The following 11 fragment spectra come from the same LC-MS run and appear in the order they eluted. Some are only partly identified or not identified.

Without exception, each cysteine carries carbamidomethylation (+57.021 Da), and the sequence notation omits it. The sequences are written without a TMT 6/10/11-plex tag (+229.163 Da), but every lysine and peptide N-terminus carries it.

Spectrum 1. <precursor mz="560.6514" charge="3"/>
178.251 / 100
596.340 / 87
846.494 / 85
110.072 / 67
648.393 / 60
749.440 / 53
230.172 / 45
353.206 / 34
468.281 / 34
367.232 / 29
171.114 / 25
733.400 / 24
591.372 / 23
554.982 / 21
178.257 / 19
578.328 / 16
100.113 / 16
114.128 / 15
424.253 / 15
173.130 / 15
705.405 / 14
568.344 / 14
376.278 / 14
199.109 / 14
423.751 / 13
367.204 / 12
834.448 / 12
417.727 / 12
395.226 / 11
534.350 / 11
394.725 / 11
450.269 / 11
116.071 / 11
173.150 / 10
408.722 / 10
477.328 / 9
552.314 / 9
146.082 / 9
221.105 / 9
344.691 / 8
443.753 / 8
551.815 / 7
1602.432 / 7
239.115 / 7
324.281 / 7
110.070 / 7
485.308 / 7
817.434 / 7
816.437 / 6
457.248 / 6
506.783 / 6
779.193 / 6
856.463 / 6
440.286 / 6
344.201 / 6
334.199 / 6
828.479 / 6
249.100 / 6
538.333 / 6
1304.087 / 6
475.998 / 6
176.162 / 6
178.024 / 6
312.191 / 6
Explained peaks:
110.07 → H immonium
171.11 → internal-TP-CO
199.11 → internal-TP
221.11 → internal-HT-H2O
230.17 → cleaved tag
239.12 → internal-HT
367.20 → b4 2+
367.23 → b1
376.28 → y1
408.72 → b5-H2O 2+
417.73 → b5 2+
423.75 → y7 2+
440.29 → a2
450.27 → b2-H2O
457.25 → b6-H2O 2+
468.28 → b2
477.33 → y2
534.35 → y3
568.34 → a3
578.33 → b3-H2O
591.37 → y4
596.34 → b3
648.39 → y5
705.41 → a4
733.40 → b4
749.44 → y6
816.44 → b5-H2O
817.43 → b5-H2O 13C
828.48 → y7-H2O
834.45 → b5
846.49 → y7
Possible identities:
* HTQHTPTGGGTK (0.99)
Mods: only the fixed ones
Formula: C66[13C]8H120N20[15N]2O22
Protein match: Catalase-peroxidase (katG, Q24YU1)
Position in protein: 11-22
Cleavage: one end was not made by the enzyme
Residues the ladder does not order: none

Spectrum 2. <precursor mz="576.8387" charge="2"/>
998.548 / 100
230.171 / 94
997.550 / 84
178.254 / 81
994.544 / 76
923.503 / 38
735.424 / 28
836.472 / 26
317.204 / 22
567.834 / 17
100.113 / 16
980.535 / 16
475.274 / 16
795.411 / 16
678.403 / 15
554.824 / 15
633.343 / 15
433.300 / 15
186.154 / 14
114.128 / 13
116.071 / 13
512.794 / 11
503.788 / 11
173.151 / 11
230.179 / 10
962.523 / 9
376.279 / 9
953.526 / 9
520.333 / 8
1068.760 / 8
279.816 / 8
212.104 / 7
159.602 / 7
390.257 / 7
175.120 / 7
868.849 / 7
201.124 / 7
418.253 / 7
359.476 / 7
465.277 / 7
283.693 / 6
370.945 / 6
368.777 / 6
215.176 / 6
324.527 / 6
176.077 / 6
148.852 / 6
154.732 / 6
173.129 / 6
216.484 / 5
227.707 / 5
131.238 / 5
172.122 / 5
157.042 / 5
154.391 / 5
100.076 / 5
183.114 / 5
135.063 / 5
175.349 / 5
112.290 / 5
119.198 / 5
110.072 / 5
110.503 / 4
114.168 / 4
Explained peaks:
230.17 → cleaved tag
317.20 → b1
376.28 → y1
390.26 → a2
418.25 → b2
433.30 → y2
475.27 → b3
520.33 → y3
567.83 → precursor-H2O 2+
633.34 → b5
678.40 → y5
735.42 → y6
836.47 → y7
Possible identities:
* STGTGSGK (0.99)
Mods: only the fixed ones
Formula: C42[13C]8H87N11[15N]2O17
Protein match: DEAD/DEAH box helicase domain protein (Dhaf_0631, B8FV51)
Position in protein: 118-125
Cleavage: one end was not made by the enzyme
Residues the ladder does not order: T4-G5

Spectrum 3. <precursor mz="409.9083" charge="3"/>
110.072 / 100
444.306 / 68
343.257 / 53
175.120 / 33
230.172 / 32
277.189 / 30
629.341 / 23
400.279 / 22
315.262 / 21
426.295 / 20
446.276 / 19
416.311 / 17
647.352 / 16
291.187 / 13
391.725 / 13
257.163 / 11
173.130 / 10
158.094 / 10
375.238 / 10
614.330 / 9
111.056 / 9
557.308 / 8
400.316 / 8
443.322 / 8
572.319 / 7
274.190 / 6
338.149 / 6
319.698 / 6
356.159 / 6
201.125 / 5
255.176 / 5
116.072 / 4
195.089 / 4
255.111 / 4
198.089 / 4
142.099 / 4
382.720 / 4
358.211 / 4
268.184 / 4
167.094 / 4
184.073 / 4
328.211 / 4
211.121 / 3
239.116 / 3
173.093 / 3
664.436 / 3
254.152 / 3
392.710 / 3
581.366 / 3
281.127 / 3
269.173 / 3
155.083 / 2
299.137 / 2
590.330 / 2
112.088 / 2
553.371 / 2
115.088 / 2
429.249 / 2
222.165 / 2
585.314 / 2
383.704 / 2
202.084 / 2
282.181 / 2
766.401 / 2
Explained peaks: -
Possible identities: unknown

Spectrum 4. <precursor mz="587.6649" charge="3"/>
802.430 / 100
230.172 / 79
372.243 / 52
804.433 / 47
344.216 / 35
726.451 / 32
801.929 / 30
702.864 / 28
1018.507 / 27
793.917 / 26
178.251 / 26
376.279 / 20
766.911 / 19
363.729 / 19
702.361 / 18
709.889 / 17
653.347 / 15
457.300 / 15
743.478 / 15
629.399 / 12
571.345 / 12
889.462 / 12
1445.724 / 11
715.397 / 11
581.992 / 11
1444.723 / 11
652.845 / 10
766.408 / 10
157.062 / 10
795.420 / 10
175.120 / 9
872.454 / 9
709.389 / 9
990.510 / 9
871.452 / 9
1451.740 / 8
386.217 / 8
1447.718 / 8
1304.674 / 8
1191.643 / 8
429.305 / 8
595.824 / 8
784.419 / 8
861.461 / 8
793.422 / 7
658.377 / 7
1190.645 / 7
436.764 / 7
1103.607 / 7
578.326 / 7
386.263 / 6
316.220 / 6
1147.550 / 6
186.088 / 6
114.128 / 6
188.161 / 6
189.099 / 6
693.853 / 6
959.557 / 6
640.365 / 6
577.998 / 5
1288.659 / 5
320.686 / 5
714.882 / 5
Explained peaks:
230.17 → cleaved tag
316.22 → a1
344.22 → b1
363.73 → y4-NH3 2+
372.24 → y4 2+
376.28 → y1
429.31 → a2
436.76 → y5 2+
457.30 → b2
571.35 → b3
581.99 → precursor-NH3 3+
595.82 → y9 2+
629.40 → y3-NH3
640.37 → b4-H2O
652.85 → y10 2+
653.35 → y10 2+ 13C
658.38 → b4
709.39 → y11 2+
715.40 → b5
726.45 → y4-NH3
743.48 → y4
784.42 → b6-H2O
802.43 → b6
871.45 → b7-H2O
872.45 → b7-H2O 13C
889.46 → b7
959.56 → y6
990.51 → a8
1018.51 → b8
1103.61 → y8
1190.65 → y9
1191.64 → y9 13C
1304.67 → y10
Possible identities:
* NINSGSSEPNRK (0.99)
Mods: only the fixed ones
Formula: C67[13C]8H127N21[15N]2O25
Protein match: Large ribosomal subunit protein uL11 (rplK, B8G1V0)
Position in protein: 84-95
Cleavage: one end was not made by the enzyme
Residues the ladder does not order: P9-R11

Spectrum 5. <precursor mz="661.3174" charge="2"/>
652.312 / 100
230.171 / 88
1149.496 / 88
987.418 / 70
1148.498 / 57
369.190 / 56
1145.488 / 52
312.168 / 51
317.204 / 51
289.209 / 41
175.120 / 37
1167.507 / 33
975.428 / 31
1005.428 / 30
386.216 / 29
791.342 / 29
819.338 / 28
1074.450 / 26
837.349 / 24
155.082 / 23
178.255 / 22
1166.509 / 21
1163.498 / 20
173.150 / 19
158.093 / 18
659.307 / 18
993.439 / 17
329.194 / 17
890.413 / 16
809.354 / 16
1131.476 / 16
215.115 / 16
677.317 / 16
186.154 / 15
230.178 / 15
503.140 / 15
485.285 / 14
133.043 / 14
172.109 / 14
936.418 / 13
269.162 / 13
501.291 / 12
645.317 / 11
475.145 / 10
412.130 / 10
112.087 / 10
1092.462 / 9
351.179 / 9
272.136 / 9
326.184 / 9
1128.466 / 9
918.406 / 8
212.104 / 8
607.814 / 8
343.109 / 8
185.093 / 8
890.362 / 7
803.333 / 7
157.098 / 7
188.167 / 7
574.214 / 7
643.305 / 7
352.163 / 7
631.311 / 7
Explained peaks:
112.09 → R-NH3 immonium
133.04 → C(cam) immonium
155.08 → internal-GP
157.10 → internal-VG
158.09 → y1-NH3
175.12 → y1
212.10 → internal-GPG
215.12 → y2-NH3
230.17 → cleaved tag
289.21 → a1
312.17 → y3-NH3
317.20 → b1
329.19 → y3
369.19 → y4-NH3
386.22 → y4
485.29 → y5
645.32 → y6
652.31 → precursor-H2O 2+
659.31 → b4-H2O
677.32 → b4
809.35 → a5
819.34 → b5-H2O
837.35 → b5
918.41 → b6-H2O
936.42 → b6
975.43 → b7-H2O
987.42 → y9-H2O
993.44 → b7
1005.43 → y9
Possible identities:
* SP[+15.9949]SCCVGPGR (0.70)

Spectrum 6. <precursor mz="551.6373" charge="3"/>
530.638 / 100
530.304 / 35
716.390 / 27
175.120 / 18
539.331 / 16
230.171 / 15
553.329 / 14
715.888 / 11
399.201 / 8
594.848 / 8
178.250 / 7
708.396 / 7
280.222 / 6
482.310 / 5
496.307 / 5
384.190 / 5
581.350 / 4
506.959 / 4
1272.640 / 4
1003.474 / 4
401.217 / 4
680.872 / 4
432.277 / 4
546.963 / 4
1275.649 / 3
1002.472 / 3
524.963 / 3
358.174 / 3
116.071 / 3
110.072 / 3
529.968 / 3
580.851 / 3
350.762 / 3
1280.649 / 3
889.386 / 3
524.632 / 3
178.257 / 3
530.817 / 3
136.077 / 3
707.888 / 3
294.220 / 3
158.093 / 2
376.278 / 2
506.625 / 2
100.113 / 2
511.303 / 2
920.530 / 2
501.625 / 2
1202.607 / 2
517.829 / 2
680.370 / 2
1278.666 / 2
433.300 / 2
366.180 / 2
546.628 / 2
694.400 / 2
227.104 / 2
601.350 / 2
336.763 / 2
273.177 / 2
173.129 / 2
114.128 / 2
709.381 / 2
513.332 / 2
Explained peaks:
158.09 → y1-NH3
175.12 → y1
230.17 → cleaved tag
294.22 → b1 2+
350.76 → b2 2+
384.19 → y3-NH3
401.22 → y3
432.28 → b3 2+
496.31 → b4 2+
530.30 → precursor-CH4SO 3+
553.33 → b5 2+
889.39 → y7-CH4SO
1002.47 → y8-CH4SO
1003.47 → y8-CH4SO 13C
Possible identities:
* KLM[+31.9898]QNM[+15.9949]PER (0.40)

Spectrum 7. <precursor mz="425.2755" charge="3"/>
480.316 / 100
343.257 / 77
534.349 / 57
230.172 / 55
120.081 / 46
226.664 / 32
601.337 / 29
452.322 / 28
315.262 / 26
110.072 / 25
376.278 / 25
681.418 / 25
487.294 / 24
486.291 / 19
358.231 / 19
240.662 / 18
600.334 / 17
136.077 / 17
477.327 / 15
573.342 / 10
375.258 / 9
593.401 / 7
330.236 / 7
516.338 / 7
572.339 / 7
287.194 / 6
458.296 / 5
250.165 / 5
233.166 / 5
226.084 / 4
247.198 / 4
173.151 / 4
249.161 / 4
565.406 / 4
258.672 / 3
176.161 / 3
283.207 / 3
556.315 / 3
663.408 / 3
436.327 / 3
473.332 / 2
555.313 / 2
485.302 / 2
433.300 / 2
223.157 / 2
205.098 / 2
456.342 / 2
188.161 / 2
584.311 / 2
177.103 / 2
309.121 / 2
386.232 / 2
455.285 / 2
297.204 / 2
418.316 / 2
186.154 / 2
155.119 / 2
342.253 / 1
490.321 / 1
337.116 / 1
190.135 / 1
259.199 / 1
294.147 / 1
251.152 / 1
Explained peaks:
110.07 → H immonium
120.08 → F immonium
177.10 → internal-FG-CO
205.10 → internal-FG
223.16 → internal-HL-CO
230.17 → cleaved tag
240.66 → b2 2+
251.15 → internal-HL
258.67 → y3-H2O 2+
297.20 → b3 2+
315.26 → a1
343.26 → b1
376.28 → y1
452.32 → a2
477.33 → y2
480.32 → b2
516.34 → y3-H2O
534.35 → y3
565.41 → a3
593.40 → b3
663.41 → y4-H2O
681.42 → y4
Possible identities:
* LHLFGTK (0.98)
Mods: only the fixed ones
Formula: C55[13C]8H102N12[15N]2O13
Protein match: Glycosyl transferase family 2 (Dhaf_4188, B8FTV3)
Position in protein: 510-516
Cleavage: one end was not made by the enzyme
Residues the ladder does not order: none

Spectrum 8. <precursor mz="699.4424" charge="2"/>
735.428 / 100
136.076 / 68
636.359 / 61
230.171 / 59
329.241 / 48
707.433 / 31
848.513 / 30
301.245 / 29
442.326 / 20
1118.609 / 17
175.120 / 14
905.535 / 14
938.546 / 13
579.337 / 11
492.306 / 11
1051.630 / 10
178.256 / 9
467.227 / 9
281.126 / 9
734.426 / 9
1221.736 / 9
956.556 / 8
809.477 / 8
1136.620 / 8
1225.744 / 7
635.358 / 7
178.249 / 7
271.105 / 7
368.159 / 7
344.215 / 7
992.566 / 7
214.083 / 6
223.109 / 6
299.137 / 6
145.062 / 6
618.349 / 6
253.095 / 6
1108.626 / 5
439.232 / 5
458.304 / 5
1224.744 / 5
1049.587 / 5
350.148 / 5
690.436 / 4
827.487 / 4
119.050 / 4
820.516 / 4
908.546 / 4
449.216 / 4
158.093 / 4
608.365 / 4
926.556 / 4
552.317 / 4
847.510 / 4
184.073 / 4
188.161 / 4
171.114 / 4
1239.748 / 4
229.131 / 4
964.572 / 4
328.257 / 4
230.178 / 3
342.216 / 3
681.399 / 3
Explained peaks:
158.09 → y1-NH3
175.12 → y1
229.13 → y2-NH3
230.17 → cleaved tag
299.14 → internal-P[+15.9949]GQ
301.25 → a1
329.24 → b1
342.22 → y3-NH3
442.33 → b2
690.44 → precursor-H2O 2+
809.48 → b6-H2O
827.49 → b6
908.55 → b7-H2O
926.56 → b7
938.55 → y9-H2O
956.56 → y9
1051.63 → y10-H2O
Possible identities:
* VLP[+15.9949]GQSVLLAR (0.70)

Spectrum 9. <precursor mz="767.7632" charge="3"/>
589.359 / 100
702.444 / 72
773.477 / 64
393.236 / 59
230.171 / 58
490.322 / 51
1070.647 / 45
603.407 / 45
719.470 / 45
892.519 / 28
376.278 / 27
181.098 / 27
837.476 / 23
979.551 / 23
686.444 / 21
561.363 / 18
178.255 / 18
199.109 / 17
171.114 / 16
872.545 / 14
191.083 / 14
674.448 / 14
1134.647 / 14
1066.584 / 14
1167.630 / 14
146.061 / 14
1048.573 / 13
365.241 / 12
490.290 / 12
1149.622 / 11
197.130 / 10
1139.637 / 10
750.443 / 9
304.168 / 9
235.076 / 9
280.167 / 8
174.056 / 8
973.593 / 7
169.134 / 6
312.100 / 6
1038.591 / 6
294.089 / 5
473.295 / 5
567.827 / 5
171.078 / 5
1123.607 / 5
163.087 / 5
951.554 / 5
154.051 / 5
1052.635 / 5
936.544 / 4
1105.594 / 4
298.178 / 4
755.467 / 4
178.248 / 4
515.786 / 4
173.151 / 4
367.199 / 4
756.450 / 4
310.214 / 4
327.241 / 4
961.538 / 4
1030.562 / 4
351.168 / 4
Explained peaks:
169.13 → internal-PV-CO
171.11 → internal-TP-CO
181.10 → internal-TP-H2O
197.13 → internal-PV
199.11 → internal-TP
230.17 → cleaved tag
235.08 → internal-SM[+15.9949]
280.17 → internal-PTV-H2O
298.18 → internal-PTV
304.17 → internal-IW[+3.9949]
310.21 → internal-PVI
365.24 → a1
376.28 → y1
393.24 → b1
473.30 → y2-NH3
490.29 → b2
490.32 → y2
561.36 → a3
567.83 → y8 2+
589.36 → b3
603.41 → y3
674.45 → a4
686.44 → y4-CH4SO
702.44 → b4
750.44 → y4
773.48 → y5-CH4SO
837.48 → y5
872.55 → y6-CH4SO
892.52 → b5
936.54 → y6
951.55 → a6
961.54 → b6-H2O
973.59 → y7-CH4SO
979.55 → b6
1038.59 → a7
1048.57 → b7-H2O
1066.58 → b7
1070.65 → y8-CH4SO
1134.65 → y8
1139.64 → a8
1149.62 → b8-H2O
1167.63 → b8
Possible identities:
* YPVIW[+3.9949]SSTPTVSM[+15.9949]LNK (0.90)
Mods: oxidation to kynurenine on W5 and oxidation on M13
Formula: C99[13C]8H171N21[15N]2O30S
Protein match: Ig domain protein (Dhaf_4481, B8FWI4)
Position in protein: 434-449
Residues the ladder does not order: P9-T10

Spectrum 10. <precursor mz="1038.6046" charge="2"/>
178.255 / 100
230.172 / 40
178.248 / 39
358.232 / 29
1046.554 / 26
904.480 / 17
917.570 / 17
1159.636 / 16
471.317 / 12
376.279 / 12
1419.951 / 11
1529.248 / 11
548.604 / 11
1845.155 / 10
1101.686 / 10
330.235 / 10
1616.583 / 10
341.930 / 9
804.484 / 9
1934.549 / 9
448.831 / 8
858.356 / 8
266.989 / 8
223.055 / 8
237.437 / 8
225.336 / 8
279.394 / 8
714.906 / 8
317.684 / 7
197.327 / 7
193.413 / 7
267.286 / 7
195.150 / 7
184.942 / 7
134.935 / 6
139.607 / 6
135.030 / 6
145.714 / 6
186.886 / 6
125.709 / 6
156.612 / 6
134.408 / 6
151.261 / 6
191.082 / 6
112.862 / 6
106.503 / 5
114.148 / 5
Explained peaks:
230.17 → cleaved tag
330.24 → a1
358.23 → b1
376.28 → y1
471.32 → b2
804.48 → y5
904.48 → b5
917.57 → y6
1046.55 → b7
1101.69 → y8
1159.64 → b8
Possible identities:
* QINTW[+31.9898]AAILNSNIK (0.85)
Mods: dioxidation on W5
Formula: C87[13C]8H156N22[15N]2O27
Protein match: Oligopeptidase F (Dhaf_3050, B8G012)
Position in protein: 229-242
Residues the ladder does not order: N3-W5, N10-I13

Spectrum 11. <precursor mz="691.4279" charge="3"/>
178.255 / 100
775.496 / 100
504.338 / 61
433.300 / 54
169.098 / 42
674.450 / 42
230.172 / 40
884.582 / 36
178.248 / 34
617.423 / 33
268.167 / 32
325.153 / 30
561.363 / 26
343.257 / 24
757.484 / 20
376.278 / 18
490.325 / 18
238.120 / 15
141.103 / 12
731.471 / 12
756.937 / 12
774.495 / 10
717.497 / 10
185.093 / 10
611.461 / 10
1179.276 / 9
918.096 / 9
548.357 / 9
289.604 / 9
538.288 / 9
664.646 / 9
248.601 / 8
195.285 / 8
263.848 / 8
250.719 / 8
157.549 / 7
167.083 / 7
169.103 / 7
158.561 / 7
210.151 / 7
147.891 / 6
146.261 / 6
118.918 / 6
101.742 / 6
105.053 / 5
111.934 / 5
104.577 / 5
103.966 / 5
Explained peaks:
141.10 → internal-AP-CO
167.08 → internal-PS-H2O
169.10 → internal-AP
185.09 → internal-PS
230.17 → cleaved tag
268.17 → internal-PAV
343.26 → b1
376.28 → y1
433.30 → y2
490.33 → b2
504.34 → y3
561.36 → b3
617.42 → y4
674.45 → b4
757.48 → b5-H2O
775.50 → b5
884.58 → y7
Possible identities:
* IFALTPSASAPAVIAGK (0.75)

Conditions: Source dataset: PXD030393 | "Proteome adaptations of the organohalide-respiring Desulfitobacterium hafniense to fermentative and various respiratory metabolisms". Material from Desulfitobacterium hafniense DCB-2 was analysed. Recorded for this sample: strain: DCB-2; material: cells; extract: OFF-Gel peptide fraction; fraction: 12. Digestion protease: trypsin. MS instrument: Orbitrap Fusion Lumos | fragmentation: HCD.